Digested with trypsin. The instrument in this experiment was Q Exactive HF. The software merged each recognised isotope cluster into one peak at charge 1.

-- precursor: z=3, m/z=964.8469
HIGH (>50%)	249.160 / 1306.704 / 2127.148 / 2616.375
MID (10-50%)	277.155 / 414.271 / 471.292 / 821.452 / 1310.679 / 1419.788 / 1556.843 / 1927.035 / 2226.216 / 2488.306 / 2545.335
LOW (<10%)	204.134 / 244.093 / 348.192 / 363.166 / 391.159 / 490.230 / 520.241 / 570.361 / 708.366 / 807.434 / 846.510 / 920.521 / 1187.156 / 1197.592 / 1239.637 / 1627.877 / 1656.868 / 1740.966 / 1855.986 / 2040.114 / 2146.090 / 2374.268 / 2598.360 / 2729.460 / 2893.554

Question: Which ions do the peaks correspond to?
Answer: 204.134 = y2 | 244.093 = internal AGD | 249.160 = a2 | 277.155 = b2 | 348.192 = b3 | 391.159 = internal AGDF | 414.271 = y4 | 471.292 = y5 | 520.241 = b5 | 570.361 = y6 | 846.510 = y8 | 1187.156 = y22++ | 1306.704 = y12 | 1419.788 = y13 | 1556.843 = y14 | 1627.877 = y15 | 1740.966 = y16 | 1855.986 = y17 | 1927.035 = y18 | 2040.114 = y19 | 2127.148 = y20 | 2226.216 = y21 | 2488.306 = y23 | 2545.335 = y24 | 2598.360 = y25-H2O | 2616.375 = y25 | 2729.460 = y26

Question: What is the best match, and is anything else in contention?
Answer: YLAGDFVSLADLAHLPFTDYLVGPIGK 99%

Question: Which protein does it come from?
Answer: Glutathione S-transferase F9 (GSTF9, O80852), residues 155 to 181.

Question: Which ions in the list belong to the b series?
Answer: b2, b3 and b5.

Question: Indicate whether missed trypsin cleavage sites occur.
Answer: Zero missed sites.